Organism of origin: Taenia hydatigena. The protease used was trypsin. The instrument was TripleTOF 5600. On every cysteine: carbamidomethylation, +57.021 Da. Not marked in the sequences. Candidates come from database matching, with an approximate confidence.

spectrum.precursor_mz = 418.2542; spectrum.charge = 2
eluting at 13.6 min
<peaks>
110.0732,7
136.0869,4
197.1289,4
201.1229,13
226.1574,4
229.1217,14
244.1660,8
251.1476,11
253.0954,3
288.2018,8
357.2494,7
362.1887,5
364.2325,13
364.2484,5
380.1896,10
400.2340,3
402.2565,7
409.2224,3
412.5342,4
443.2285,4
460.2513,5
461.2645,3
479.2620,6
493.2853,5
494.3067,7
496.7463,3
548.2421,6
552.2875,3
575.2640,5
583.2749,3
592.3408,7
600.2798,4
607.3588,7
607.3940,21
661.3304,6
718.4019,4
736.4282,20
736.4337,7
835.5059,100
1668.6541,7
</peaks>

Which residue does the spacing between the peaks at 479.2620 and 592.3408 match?
A gap of 113.0788 fits leucine or isoleucine (L/I), residue mass 113.0841.

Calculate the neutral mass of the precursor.
The expression (m/z − 1.00728) × 2 evaluates to 834.494 Da.

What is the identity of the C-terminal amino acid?
Lysine, symbol K.

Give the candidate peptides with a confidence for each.
1) VELHLPK, probability 99%

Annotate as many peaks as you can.
110.07 [imm. H], 201.12 [a2], 226.16 [y2-H2O], 229.12 [b2], 244.17 [y2], 357.25 [y3], 364.23 [int(LHL)], 479.26 [b4], 494.31 [y4], 592.34 [b5], 607.39 [y5], 736.43 [y6], 835.51 [p]

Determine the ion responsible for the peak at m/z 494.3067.
That peak, m/z 494.3067, is y4: the last 4 residues (HLPK), charge 1+.

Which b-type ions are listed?
b2, b4 and b5.

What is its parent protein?
Serpin domain-containing protein (TASK_LOCUS9323, A0A3P6Q306, Taenia asiatica), residues 285 to 291; it is shared, with other genes numbering 1.